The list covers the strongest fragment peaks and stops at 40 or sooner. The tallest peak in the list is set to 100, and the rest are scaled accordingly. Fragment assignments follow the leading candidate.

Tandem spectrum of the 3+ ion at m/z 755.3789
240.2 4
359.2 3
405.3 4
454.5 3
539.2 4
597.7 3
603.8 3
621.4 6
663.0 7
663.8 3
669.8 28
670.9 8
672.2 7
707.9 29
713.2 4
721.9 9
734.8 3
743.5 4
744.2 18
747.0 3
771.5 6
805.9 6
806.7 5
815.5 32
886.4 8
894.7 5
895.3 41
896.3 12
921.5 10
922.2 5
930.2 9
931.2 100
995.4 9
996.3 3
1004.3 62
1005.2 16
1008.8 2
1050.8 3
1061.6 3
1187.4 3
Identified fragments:
1004.3 y17^2
895.3 y15^2
669.8 y17^3
921.5 b9
721.9 y12^2
995.4 y17-H2O^2 or y17-NH3^2
930.2 y16^2
672.2 y11^2
771.5 y13^2
805.9 y14-H2O^2
240.2 b3-H2O
405.3 b4
603.8 y10^2
1187.4 b11
454.5 y7^2
Possible sequences:
1. GSLFAC[Carbamidomethyl]SVVHEGLH[Carbamidomethyl]NHLTTK (confidence 0.45)
2. GSLFAC[Carbamidomethyl]SVVHEGLHNH[Carbamidomethyl]LTTK (confidence 0.15)
3. GSLFAC[Carbamidomethyl]SVVHE[Carbamidomethyl]GLHNHLTTK (confidence 0.05)
The site of the modification is ambiguous.

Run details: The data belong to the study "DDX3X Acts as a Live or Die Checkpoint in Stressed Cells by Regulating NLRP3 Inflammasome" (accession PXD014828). Organism of origin: Mus musculus. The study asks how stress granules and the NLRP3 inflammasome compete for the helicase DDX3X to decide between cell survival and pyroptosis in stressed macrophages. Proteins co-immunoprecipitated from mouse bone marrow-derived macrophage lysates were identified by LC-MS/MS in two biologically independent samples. Experimental condition: material: bone marrow-derived macrophages; extract: antibody immunoprecipitate, in-gel trypsin/LysC digest. Protease used: trypsin. Spectra were acquired on Q Exactive. Fragments were measured at unit resolution, so match them within 0.5 m/z.